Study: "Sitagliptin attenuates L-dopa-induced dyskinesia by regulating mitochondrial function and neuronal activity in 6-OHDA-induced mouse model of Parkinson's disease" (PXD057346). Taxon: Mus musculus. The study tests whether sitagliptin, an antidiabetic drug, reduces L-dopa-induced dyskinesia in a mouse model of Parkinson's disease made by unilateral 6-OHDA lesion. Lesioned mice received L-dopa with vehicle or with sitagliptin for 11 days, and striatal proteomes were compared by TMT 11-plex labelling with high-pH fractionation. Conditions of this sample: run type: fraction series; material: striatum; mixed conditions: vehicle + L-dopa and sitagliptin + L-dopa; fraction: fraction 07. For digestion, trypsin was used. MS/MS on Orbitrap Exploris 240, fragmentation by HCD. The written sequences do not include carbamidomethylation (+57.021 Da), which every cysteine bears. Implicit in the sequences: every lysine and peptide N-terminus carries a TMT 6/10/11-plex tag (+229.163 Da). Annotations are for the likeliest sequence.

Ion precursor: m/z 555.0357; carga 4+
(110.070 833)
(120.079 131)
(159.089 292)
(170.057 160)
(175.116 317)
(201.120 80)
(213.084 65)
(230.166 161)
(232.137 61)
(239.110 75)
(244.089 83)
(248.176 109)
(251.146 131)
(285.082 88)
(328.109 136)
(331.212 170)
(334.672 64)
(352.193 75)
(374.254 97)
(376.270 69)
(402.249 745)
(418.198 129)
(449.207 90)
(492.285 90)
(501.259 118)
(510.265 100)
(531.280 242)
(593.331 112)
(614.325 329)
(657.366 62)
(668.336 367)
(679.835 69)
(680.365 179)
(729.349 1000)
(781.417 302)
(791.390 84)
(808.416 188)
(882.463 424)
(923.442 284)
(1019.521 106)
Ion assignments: 729.349 (b5) | 110.070 (H immonium) | 402.249 (b2) | 882.463 (y7) | 668.336 (y5) | 614.325 (b4) | 175.116 (y1) | 781.417 (y6) | 531.280 (y4) | 331.212 (b1) | 230.166 (cleaved tag) | 328.109 (PDD internal) | 251.146 (LH internal) | 418.198 (y3) | 501.259 (y8-H2O²⁺) | 1019.521 (y8) | 510.265 (y8²⁺) | 374.254 (a2) | 492.285 (LHLQ internal) | 244.089 (QD internal) | 352.193 (LHT internal) | 239.110 (HT internal) | 679.835 (y11-NH3²⁺) | 213.084 (PD internal) | 334.672 (y5²⁺)
What it could be:
- TAPDDLQDLHTLHLQDR - 0.99
Monoisotopic mass: 2216.1388 Da; Error: -11.3 ppm; Source protein: Calpain-5 (Capn5, O08688); Residues: 599-615; Measured neutral mass: 2216.114 Da; Order not shown by the fragments: P3-D4, L6-L9, Q15-D16